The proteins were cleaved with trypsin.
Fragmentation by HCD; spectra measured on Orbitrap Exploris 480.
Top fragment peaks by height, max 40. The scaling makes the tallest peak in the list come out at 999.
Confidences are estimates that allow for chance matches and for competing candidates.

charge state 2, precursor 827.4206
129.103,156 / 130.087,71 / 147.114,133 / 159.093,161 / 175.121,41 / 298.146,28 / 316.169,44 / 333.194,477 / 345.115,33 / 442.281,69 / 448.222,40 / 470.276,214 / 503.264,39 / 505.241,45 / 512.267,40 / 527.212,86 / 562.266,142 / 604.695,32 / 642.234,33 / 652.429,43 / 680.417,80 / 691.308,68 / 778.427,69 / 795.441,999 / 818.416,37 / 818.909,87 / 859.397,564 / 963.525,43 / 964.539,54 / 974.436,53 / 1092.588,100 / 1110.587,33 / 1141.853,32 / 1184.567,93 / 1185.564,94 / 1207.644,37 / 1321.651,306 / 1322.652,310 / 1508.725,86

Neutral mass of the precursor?
Applying (m/z − 1.00728) × 2 yields 1652.827 Da.

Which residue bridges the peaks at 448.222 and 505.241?
The step is 57.019; glycine (G) has residue mass 57.021 and matches it.

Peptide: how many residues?
A total of 15 residues.

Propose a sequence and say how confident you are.
REALPIDPAEGGDWK
Match confidence: confident, 99%

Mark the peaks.
m/z 129.103: y(1)-H2O
m/z 130.087: y(1)-NH3
m/z 147.114: y(1)
m/z 159.093: W immonium
m/z 316.169: y(2)-NH3
m/z 333.194: y(2)
m/z 442.281: a(4)
m/z 448.222: y(3)
m/z 470.276: b(4)
m/z 505.241: y(4)
m/z 527.212: internal PAEGGD
m/z 562.266: y(5)
m/z 680.417: b(6)
m/z 691.308: y(6)
m/z 795.441: b(7)
m/z 818.416: precursor-H2O++
m/z 818.909: precursor-NH3++
m/z 859.397: y(8)
m/z 963.525: b(9)
m/z 974.436: y(9)
m/z 1092.588: b(10)
m/z 1184.567: y(11)
m/z 1185.564: y(11) isotope
m/z 1321.651: b(13)
m/z 1322.652: b(13) isotope

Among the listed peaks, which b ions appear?
b4, b6, b7, b9, b10 and b13.

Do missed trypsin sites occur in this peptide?
Yes, 1; the enzyme did not cut after R1.